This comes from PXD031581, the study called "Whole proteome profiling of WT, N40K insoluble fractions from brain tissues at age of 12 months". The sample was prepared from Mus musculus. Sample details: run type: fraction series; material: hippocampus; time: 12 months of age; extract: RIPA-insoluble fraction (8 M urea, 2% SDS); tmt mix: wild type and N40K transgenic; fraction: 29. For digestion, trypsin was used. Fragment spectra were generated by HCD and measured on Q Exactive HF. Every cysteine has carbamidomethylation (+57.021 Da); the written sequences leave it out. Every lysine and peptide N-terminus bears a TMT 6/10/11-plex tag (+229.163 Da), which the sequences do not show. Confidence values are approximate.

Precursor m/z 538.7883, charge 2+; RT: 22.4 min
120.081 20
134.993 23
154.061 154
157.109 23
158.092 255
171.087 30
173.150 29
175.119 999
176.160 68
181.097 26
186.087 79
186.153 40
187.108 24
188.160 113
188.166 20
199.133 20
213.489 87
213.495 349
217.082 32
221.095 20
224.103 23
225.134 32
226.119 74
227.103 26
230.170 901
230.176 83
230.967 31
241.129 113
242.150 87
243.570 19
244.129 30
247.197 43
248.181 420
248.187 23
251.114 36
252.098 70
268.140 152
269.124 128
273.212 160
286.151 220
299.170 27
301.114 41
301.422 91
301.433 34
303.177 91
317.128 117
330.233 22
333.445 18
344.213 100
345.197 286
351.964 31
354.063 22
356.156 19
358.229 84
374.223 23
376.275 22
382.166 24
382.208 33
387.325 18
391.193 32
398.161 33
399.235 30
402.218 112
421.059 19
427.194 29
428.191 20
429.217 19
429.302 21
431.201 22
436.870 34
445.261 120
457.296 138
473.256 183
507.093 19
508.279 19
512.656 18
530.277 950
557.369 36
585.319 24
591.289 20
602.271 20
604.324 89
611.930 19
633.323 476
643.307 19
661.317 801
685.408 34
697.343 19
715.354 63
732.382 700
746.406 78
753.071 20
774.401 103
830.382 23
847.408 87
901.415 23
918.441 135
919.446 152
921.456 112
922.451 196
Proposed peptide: DGAGMIQR 99%
Modified residues: only the fixed ones
Molecular formula: C41[13C]4H78N13[15N]O14S
Monoisotopic mass: 1075.5647 Da
Bonds covered: 7 of 7
From protein: SH2B adapter protein 1 (Sh2b1, Q91ZM2)
Organism: Mus musculus
Peak identities:
- y1-H2O, 157.109
- y1-NH3, 158.092
- y1, 175.119
- int(GAG), 186.087
- cleaved tag, 230.170
- int(IQ), 242.150
- y2-NH3, 286.151
- y2, 303.177
- int(GAGM), 317.128
- b1, 345.197
- a2, 374.223
- y3-NH3, 399.235
- b2, 402.218
- a3, 445.261
- b3, 473.256
- b4, 530.277
- y5, 604.324
- a5, 633.323
- b5-H2O, 643.307
- b5, 661.317
- y7-NH3, 715.354
- y7, 732.382
- a6, 746.406
- b6, 774.401